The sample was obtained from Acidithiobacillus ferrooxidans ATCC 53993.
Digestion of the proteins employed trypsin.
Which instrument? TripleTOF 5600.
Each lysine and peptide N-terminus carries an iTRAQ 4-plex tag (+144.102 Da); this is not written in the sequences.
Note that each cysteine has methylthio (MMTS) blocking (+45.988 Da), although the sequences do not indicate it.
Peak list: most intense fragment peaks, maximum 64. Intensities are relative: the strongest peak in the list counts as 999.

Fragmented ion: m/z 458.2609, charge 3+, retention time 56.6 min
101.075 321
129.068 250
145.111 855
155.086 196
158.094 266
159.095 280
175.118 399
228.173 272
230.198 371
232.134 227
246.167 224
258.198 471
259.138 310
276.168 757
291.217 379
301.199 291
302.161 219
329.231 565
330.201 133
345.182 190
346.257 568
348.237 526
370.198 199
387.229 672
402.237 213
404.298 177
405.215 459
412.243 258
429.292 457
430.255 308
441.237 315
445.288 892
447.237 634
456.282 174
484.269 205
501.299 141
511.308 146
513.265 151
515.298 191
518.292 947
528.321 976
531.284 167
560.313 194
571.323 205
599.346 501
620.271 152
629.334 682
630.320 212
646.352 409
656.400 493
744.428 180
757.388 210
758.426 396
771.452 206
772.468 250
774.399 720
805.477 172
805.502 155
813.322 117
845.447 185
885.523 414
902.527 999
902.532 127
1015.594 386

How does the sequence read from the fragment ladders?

The neutral mass is 1371.761 Da for the 3+ precursor at m/z 458.2609.

Stepping through the y ions from the C-terminus, beginning from water plus a proton (19.018):
y1 175.118: +156.100 = R
y2 276.168: +101.050 = T
y3 405.215: +129.047 = E
y4 518.292: +113.077 = L/I
y5 646.352: +128.060 = Q
y? 774.399: +128.047 = a gap consistent with Q, or A + G
y? 845.447: +71.048 = A
Interval from the last y ion to the full peptide (MH+): 527.32 = an unresolved gap

With a proton (1.007) as the starting point, the b ladder from the N-terminus reads:
b1 258.198: +257.191 = L/I with the terminal +144.10
b2 329.231: +71.033 = A
b4 528.321: +199.090 = a gap consistent with A + Q

These steps get as far as LA[199.090 Da]A[128.047 Da]QLETR, leaving the gaps open. Each L may be isoleucine.

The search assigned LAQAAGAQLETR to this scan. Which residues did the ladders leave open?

199.090 = QA (calculated 199.096)
128.047 = GA (calculated 128.059)
Whole peptide: calculated 1371.759 Da, measured 1371.761.

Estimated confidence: 0.99
Annotation: 158.094 y1-NH3; 175.118 y1; 230.198 a1; 258.198 b1; 259.138 y2-NH3; 276.168 y2; 329.231 b2; 405.215 y3; 429.292 a3; 511.308 b4-NH3; 518.292 y4; 528.321 b4; 629.334 y5-NH3; 646.352 y5; 757.388 y7-NH3; 774.399 y7; 845.447 y8